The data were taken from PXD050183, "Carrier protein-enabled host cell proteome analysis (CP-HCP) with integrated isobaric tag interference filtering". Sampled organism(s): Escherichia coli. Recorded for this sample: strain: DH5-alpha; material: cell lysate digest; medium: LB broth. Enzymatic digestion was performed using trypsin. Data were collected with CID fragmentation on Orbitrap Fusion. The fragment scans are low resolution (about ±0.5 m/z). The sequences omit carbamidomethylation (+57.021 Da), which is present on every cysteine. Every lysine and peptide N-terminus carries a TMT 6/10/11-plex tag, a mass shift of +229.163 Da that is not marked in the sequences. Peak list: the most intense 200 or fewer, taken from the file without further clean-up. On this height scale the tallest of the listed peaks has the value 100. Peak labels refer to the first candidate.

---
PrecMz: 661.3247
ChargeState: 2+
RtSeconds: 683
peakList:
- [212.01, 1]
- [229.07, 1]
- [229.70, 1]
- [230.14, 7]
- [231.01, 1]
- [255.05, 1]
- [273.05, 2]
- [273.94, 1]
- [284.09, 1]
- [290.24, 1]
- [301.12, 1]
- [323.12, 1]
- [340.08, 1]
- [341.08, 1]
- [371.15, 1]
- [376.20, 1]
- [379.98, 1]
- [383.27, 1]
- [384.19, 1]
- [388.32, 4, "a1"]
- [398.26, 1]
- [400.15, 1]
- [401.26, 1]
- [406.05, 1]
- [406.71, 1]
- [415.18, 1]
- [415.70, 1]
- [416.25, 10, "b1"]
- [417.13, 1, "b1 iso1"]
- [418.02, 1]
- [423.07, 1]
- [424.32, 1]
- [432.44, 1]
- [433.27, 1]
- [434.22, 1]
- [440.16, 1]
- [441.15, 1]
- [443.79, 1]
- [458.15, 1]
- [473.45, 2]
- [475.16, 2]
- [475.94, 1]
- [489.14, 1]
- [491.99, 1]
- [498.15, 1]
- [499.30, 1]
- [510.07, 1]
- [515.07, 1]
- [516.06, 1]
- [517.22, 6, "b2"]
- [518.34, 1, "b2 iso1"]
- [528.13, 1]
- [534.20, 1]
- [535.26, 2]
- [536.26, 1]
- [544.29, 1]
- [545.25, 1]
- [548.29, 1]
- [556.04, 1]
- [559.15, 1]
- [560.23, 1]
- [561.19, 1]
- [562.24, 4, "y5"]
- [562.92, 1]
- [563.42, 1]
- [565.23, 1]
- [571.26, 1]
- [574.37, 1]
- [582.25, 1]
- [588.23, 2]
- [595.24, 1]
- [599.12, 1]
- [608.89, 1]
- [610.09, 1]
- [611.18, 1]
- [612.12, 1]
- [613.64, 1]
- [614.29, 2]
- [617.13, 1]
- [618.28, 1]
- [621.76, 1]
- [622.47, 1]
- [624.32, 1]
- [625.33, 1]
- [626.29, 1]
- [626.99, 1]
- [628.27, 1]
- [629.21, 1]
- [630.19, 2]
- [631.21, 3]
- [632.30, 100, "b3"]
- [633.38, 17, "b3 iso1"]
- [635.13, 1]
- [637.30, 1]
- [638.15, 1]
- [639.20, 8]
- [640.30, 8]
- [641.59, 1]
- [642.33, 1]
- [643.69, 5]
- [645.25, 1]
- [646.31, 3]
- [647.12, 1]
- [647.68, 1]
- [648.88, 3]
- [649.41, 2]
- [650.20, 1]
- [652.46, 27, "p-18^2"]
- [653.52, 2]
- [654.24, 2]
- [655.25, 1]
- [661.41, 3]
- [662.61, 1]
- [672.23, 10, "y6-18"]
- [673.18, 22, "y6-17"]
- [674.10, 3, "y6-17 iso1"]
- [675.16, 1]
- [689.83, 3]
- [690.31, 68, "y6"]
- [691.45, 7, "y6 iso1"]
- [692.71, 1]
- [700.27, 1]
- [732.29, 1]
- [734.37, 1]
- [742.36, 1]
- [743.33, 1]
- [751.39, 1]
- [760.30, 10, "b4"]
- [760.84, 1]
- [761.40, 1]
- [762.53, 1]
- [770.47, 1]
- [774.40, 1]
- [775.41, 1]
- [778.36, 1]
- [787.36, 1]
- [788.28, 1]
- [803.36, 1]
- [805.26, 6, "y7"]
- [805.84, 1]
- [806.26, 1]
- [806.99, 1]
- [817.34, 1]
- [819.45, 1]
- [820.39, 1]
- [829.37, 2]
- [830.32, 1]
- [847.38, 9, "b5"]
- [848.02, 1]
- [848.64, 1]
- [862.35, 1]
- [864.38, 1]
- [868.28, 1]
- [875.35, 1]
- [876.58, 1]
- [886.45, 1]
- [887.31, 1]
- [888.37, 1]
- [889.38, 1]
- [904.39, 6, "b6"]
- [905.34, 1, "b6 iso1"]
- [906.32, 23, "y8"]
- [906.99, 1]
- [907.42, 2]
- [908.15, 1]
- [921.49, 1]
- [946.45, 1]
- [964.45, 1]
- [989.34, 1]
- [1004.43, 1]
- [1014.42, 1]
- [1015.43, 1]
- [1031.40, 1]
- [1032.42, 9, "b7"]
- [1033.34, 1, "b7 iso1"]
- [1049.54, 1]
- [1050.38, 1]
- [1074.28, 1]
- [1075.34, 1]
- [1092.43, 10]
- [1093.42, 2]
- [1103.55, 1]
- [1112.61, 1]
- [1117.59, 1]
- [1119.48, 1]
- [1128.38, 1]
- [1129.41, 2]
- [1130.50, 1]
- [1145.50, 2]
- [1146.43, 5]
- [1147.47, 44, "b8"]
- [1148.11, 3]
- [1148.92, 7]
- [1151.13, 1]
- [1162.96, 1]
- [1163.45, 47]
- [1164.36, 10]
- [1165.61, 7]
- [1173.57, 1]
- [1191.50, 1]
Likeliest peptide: WTDQSGQDR
Reliability: very strong, 99%
Runners-up: none found
Elemental formula: C52[13C]4H85N16[15N]O20 | Calculated monoisotopic mass: 1320.6261 Da | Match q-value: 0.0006 | Organism: Escherichia coli | Observed mass: 1320.635 Da | Order not shown by the fragments: none